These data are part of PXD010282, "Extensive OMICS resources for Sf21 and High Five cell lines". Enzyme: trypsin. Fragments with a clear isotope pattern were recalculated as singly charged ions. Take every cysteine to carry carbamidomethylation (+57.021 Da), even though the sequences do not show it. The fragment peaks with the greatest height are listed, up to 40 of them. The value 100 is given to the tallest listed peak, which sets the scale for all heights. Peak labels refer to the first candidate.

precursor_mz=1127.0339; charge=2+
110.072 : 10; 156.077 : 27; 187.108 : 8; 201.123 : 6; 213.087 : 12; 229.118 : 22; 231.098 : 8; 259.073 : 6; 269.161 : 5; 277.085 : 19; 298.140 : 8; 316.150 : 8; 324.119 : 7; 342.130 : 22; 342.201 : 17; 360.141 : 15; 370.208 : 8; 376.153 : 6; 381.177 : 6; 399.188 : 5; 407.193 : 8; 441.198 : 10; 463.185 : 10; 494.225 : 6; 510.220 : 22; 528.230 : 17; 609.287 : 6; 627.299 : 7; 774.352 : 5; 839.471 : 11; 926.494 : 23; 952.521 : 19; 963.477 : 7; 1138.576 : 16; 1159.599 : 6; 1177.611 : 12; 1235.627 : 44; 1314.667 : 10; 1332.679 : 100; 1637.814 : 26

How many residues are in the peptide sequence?
The peptide has 21 residues.

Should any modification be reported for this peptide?
Yes; oxidation on M8.

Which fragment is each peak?
1332.679 y13+, 1235.627 y12+, 156.077 y1+, 926.494 y9+, 229.118 EV internal, 342.130 b3-H2O+, 277.085 EM(+15.99) internal, 528.230 b5-H2O+, 1138.576 y11+, 360.141 b3+, 213.087 b2-H2O+, 839.471 y8+, 441.198 b4-H2O+, 1314.667 y13-H2O+, 110.072 immonium H, 463.185 SVEM(+15.99) internal, 316.150 EVS internal, 370.208 y3+, 298.140 EVS-H2O internal, 231.098 b2+, 187.108 VS internal, 407.193 PPPD internal, 627.299 b6-H2O+, 201.123 EV-CO internal, 376.153 VEM(+15.99) internal, 494.225 PPPDS internal, 259.073 EM(+15.99)-H2O internal, 269.161 y2+, 774.352 b7+

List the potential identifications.
  ETEVSVEM(+15.99)PPPDSPTGTITLH [near certain]

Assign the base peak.
m/z 1332.679 = y13+; the last 13 residues (PPPDSPTGTITLH), charge 1+.

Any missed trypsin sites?
Zero.

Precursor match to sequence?
That is an error of +0.6 ppm, since the calculated m/z is 1127.0332.